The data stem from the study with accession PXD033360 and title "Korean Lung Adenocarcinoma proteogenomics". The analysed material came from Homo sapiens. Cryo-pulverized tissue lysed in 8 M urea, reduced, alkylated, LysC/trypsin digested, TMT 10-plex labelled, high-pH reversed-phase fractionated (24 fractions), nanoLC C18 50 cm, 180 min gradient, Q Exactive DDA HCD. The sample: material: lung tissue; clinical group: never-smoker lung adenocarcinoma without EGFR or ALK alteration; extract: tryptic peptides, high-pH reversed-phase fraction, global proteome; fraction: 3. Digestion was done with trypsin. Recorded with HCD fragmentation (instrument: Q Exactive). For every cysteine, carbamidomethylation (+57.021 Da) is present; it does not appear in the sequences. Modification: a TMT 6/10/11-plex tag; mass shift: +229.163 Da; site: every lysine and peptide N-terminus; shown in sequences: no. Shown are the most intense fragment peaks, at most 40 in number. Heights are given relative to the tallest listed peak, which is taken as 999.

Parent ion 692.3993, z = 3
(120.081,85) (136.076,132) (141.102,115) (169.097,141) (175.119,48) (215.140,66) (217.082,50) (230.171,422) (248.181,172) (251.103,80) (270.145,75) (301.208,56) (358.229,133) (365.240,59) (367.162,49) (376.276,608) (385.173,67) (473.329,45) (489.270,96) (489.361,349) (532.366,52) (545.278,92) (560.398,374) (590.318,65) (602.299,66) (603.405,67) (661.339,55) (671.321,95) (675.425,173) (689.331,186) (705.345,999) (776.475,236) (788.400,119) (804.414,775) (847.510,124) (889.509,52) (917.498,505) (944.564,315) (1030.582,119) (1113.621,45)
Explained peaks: 376.276 is y1 | 489.361 is y2 | 560.398 is y3 | 675.425 is y4 | 776.475 is y5 | 847.510 is y6 | 944.564 is y7 | 358.229 is b1 | 489.270 is b2 | 590.318 is b3 | 705.345 is b4 | 804.414 is b5 | 917.498 is b6 | 1030.582 is b7 | 1113.621 is b8-H2O | 889.509 is a6 | 141.102 is internal PA-CO | 169.097 is internal PA | 215.140 is internal LT | 217.082 is internal TD | 270.145 is internal TPA | 385.173 is internal PATD | 230.171 is intact tag
Proposed sequence: QMTDVLLTPATDALK (confident)
PTMs: only the fixed ones; Molecular formula: C86[13C]8H161N19[15N]2O28S; Matched intensity: 80%; Bonds covered: 14 of 14; From protein: Nuclear pore complex protein Nup93 (NUP93, Q8N1F7); Location: 229-243; Order taken from the database: none